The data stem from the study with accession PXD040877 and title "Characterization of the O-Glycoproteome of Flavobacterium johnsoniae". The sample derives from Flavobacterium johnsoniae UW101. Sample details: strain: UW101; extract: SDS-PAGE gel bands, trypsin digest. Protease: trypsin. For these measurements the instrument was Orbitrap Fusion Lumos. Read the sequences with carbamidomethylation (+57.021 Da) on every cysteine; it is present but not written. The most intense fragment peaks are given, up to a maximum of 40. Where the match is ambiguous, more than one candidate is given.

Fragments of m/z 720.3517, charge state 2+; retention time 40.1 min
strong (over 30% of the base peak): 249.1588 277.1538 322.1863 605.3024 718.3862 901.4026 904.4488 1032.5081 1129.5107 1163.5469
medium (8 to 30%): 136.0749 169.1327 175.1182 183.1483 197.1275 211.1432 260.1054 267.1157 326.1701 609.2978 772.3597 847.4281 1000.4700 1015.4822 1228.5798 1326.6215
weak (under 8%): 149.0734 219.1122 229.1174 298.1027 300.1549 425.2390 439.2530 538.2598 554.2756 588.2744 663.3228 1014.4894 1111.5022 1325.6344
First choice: IYMQGELPADFR
Reliability: 99%
Formula: C65H98N16O19S | Monoisotopic mass: 1438.6915 Da | Taxon: Flavobacterium johnsoniae | Observed mass: 1438.689 Da | Order taken from the database: P8-D10
Labelled peaks: 136.07 imm. Y | 175.12 y1 | 249.16 a2 | 260.11 int MQ | 277.15 b2 | 300.15 int GEL | 322.19 y2 | 588.27 y5-17 | 605.30 y5 | 718.39 y6 | 847.43 y7 | 904.45 y8 | 1014.49 y9-18 | 1015.48 y9-17 | 1032.51 y9 | 1163.55 y10 | 1326.62 y11
Likely interfering peptide: IPVEVEYASEFR/2 at m/z 719.86, with 211.14 b2 | 439.25 b4 | 538.26 y4 | 609.30 y5 | 772.36 y6 | 901.40 y7 | 1000.47 y8 | 1129.51 y9 | 1228.58 y10 | 1325.63 y11